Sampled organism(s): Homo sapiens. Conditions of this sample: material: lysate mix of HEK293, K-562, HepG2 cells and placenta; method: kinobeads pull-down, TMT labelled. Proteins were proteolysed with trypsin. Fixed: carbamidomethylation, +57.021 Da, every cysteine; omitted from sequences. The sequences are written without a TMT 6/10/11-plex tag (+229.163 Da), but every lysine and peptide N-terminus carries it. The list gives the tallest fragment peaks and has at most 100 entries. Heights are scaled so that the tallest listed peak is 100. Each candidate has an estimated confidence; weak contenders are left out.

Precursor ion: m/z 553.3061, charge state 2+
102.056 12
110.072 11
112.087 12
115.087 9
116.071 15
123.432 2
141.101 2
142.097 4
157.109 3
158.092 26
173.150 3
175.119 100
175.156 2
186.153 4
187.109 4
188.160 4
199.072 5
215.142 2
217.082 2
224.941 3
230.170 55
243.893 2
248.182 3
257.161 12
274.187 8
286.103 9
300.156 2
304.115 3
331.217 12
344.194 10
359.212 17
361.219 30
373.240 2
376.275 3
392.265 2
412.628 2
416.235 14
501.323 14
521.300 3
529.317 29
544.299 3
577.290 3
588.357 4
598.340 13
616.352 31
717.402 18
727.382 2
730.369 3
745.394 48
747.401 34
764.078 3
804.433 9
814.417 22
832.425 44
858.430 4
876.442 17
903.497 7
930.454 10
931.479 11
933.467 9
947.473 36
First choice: EGLSESVR, probability 0.99
Modified residues: only the fixed ones | Monoisotopic mass: 1104.5978 Da | Mass error: -0.1 ppm | Explained intensity: 78% | Backbone bonds with an ion: 7 of 7 | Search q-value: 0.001 | Protein: Serine/threonine-protein kinase ULK3 (ULK3, Q6PHR2) | Protein's organism: Homo sapiens | Observed mass: 1104.598 Da
Matched peaks: 102.056 (immonium E), 112.087 (immonium R-NH3), 157.109 (y1-H2O), 158.092 (y1-NH3), 175.119 (y1), 187.109 (internal SV), 199.072 (internal SE-H2O), 217.082 (internal SE), 230.170 (intact tag), 257.161 (y2-NH3), 274.187 (y2), 286.103 (internal SES-H2O), 304.115 (internal SES), 331.217 (a1), 344.194 (y3-NH3), 359.212 (b1), 361.219 (y3), 416.235 (b2), 501.323 (a3), 529.317 (b3), 544.299 (precursor-H2O(2+)), 577.290 (y5), 588.357 (a4), 598.340 (b4-H2O), 616.352 (b4), 717.402 (a5), 727.382 (b5-H2O), 730.369 (y7-NH3), 745.394 (b5), 747.401 (y7), 804.433 (a6), 814.417 (b6-H2O), 832.425 (b6)